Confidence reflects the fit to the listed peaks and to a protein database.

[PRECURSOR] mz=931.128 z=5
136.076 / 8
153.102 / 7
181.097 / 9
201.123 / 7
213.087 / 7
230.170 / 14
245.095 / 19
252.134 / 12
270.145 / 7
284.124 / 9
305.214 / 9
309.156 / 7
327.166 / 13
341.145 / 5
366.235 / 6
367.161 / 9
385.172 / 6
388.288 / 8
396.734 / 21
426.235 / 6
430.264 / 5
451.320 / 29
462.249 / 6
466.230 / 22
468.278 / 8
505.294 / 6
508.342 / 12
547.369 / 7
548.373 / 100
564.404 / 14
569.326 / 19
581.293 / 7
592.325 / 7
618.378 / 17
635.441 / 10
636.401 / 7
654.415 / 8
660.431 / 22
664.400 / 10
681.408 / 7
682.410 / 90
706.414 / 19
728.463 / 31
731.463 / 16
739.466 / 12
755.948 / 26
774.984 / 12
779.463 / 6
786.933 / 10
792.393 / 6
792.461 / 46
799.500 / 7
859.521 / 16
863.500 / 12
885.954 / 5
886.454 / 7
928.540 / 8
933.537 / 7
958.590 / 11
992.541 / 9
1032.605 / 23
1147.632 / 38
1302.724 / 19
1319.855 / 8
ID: [TMTpro]-K[TMTpro]QGFDLNVPGGEIDASLK[TMTpro]APDVDVNIAGPDAALK[TMTpro] - low, 60% / something else - low, 40%
Precursor neutral mass: 4650.604 Da
Annotated peaks: y1 451.320, b8(2+) 755.948, b7(2+) 706.414, y2 564.404, y3 635.441, cleaved tag 305.214
Probable second peptide in the scan: [TMTpro]-YTLPPGVDPTQVSSSLSPEGTLTVEAPM[Oxidation]PK[TMTpro], 4+, precursor 931.50. Ions: y2 548.373, b2 569.326, b3 682.410, b4 779.463, y4 792.461, y5 863.500, b6 933.537, y6 992.541, b7 1032.605, b8 1147.632

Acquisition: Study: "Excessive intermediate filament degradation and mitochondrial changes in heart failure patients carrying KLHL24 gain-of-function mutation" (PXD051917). Biological source: Homo sapiens. Proteolytic enzyme: trypsin. The fragmentation method was HCD, and the measurements were made on Orbitrap Exploris 480.